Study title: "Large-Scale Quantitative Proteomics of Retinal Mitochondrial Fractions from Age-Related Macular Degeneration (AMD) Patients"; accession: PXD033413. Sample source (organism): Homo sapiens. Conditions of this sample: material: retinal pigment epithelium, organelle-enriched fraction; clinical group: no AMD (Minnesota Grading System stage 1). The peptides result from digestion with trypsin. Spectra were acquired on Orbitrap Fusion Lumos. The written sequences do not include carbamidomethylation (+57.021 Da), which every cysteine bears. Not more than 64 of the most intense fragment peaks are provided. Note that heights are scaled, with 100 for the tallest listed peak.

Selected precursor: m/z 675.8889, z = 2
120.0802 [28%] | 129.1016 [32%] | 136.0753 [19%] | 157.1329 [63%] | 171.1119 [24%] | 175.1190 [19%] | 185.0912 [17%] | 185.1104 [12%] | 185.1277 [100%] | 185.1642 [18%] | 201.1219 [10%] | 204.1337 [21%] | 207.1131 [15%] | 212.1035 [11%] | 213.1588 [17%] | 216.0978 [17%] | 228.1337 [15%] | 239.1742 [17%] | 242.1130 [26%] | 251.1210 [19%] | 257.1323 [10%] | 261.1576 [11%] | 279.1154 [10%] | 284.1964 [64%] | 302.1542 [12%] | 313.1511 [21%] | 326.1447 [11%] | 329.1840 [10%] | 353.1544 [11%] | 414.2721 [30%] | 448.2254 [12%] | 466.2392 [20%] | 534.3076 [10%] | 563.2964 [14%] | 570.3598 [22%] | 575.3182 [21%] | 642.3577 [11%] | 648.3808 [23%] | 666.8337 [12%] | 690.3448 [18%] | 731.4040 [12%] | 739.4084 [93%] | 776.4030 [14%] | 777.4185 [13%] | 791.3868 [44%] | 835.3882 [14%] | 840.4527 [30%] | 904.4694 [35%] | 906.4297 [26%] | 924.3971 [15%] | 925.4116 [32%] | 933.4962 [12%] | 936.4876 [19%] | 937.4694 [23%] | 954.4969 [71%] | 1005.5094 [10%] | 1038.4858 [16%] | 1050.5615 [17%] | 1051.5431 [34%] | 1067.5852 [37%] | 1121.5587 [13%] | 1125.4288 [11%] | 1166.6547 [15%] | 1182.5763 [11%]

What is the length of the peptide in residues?
13 residues long.

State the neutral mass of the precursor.
1349.763 Da. Working: subtract the proton mass 1.00728 from the m/z, then multiply by 2.

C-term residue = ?
Lysine (K).

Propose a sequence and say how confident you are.
ALVLNTPNNPLGK, very high

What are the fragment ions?
129.10 = y1-H2O+, 157.13 = a2+, 185.13 = b2+, 185.16 = int(LV-CO), 204.13 = y2+, 212.10 = int(PN), 213.16 = int(LV), 216.10 = int(NT), 228.13 = int(LN), 284.20 = b3+, 313.15 = int(NTP), 326.14 = int(PNN), 329.18 = int(LNT), 414.27 = y4+, 575.32 = y11-NH3++, 642.36 = y6+, 739.41 = y7+, 840.45 = y8+, 936.49 = y9-H2O+, 937.47 = y9-NH3+, 954.50 = y9+, 1050.56 = y10-NH3+, 1067.59 = y10+, 1166.65 = y11+
Probable co-eluting peptide: VAMFLTDSNNIK/2 at m/z 676.85, with 171.11 = b2+, 302.15 = b3+, 690.34 = y6+, 791.39 = y7+, 904.47 = y8+, 1051.54 = y9+, 1182.58 = y10+